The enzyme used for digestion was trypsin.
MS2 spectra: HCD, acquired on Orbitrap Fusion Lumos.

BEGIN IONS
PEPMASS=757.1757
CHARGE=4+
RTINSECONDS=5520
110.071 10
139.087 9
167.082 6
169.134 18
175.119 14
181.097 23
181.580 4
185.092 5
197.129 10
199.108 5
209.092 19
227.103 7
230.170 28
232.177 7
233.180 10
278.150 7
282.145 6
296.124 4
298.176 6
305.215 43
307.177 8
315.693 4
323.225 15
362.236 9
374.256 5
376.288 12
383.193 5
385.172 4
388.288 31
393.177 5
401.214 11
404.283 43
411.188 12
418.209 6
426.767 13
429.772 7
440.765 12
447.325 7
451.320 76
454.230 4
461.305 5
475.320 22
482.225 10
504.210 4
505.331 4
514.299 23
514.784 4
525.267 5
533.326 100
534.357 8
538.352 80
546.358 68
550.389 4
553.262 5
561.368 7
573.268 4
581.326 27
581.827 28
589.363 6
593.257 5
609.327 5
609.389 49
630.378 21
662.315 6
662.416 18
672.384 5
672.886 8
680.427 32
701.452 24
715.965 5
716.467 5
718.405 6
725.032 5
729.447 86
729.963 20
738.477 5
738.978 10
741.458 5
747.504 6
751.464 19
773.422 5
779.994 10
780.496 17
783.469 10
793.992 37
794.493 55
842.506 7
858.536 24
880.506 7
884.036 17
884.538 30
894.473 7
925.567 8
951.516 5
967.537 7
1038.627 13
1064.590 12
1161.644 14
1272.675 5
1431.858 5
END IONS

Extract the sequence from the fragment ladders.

The 4+ precursor ion, m/z 757.1757, has neutral mass 3024.674 Da.

y series, C-terminal residue first, counted from water plus a proton (19.018):
y1 451.320: +432.302 = K(+304.21)
y2 538.352: +87.032 = S
y3 609.389: +71.037 = A
y4 680.427: +71.038 = A
y5 751.464: +71.037 = A
y6 880.506: +129.042 = E
y7 967.537: +87.031 = S
y8 1064.590: +97.053 = P
y9 1161.644: +97.054 = P
Gap between the last y ion and the whole peptide (MH+): 1864.04 = a gap of unknown composition

Reading the b ions from the N-terminus, with a proton (1.007) as the start:
b1 404.283: +403.276 = V with the terminal +304.21
b2 533.326: +129.043 = E
b3 630.378: +97.052 = P
b4 729.447: +99.069 = V
b6 925.567: +196.120 = a gap (could be P + V, in either order)

From b 925.567, y 1161.644 and the neutral mass: 939.48 = a gap of unknown composition

Partial sequence: (tmtpro)-VEPV<196.120><939.48>PPSEAAASK(tmtpro).

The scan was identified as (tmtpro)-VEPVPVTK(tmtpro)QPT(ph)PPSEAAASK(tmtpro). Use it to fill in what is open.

196.120 = PV (calculated 196.121)
939.48 = TK(tmtpro)QPT(ph) (calculated 939.475)
Calculated mass 3024.672 Da; observed 3024.674 Da.

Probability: 0.99
Fragment matches:
451.32 → y1+
538.35 → y2+
609.39 → y3+
680.43 → y4+
751.46 → y5+
880.51 → y6+
967.54 → y7+
1064.59 → y8+
1161.64 → y9+
581.33 → y9++
404.28 → b1+
533.33 → b2+
630.38 → b3+
729.45 → b4+
925.57 → b6+
729.96 → b8++
793.99 → b9++
662.42 → y4-H2O+
884.04 → b11-H3PO4++
376.29 → a1+
505.33 → a2+
701.45 → a4+
167.08 → int PS-H2O
169.13 → int PV-CO
185.09 → int PS
197.13 → int PV
199.11 → int EP-CO
209.09 → int EP-H2O
227.10 → int EP
282.15 → int PPS
298.18 → int PVT
385.17 → int PSEA
411.19 → int PPSE
482.23 → int PPSEA
534.36 → int TK(tmtpro)
553.26 → int PPSEAA
561.37 → int K(tmtpro)Q
858.54 → int PVTK(tmtpro)Q
305.22 → cleaved tag
581.83 → y9++ M+1
794.49 → b9++ M+1
884.54 → b11-H3PO4++ M+1